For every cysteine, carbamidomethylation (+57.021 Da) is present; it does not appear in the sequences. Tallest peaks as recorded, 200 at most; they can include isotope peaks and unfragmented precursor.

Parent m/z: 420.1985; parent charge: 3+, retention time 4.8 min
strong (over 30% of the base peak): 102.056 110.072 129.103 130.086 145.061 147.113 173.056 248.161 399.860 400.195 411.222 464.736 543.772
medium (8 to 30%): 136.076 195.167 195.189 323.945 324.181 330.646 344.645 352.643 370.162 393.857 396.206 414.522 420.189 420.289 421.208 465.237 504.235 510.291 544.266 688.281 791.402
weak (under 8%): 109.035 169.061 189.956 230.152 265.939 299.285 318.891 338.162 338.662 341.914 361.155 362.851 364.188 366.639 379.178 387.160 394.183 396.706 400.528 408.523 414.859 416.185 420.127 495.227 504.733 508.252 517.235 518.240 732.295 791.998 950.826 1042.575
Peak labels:
m/z 147.113: y1
m/z 248.161: y2
m/z 411.222: y3
m/z 510.291: y4
m/z 324.181: y5++
m/z 791.402: y7
m/z 396.206: y7++
m/z 464.736: y8++
m/z 543.772: y10++
m/z 362.851: y10+++
m/z 173.056: b1
m/z 129.103: y1-H2O
m/z 130.086: y1-NH3
m/z 230.152: y2-H2O
m/z 145.061: a1
m/z 414.522: precursor-NH3+++
m/z 364.188: internal VYT
m/z 102.056: imm(E)
m/z 110.072: imm(H)
m/z 136.076: imm(Y)
m/z 396.706: y7++ 13C
m/z 414.859: precursor-NH3+++ 13C
m/z 465.237: y8++ 13C
Leading candidate: (carb)-EGTHGSHVYTK
Assignment confidence: 0.99
Runners-up: -
Mods: carbamylation on the N-terminus | Elemental formula: C53H79N17O19 | Monoisotopic mass: 1257.5738 Da | Precursor mass error: -0.1 ppm | Explained intensity: 54% | Bond coverage: 8 of 10 | From protein: Pregnancy zone protein (PZP, P20742) | Protein positions: 1143-1153 | Taxon: Homo sapiens | Observed mass: 1257.574 Da | Residues whose order the peaks leave open: G2-T3, G5-S6

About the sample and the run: Material from Homo sapiens was analysed. Cleaved with trypsin. Ions fragmented via HCD.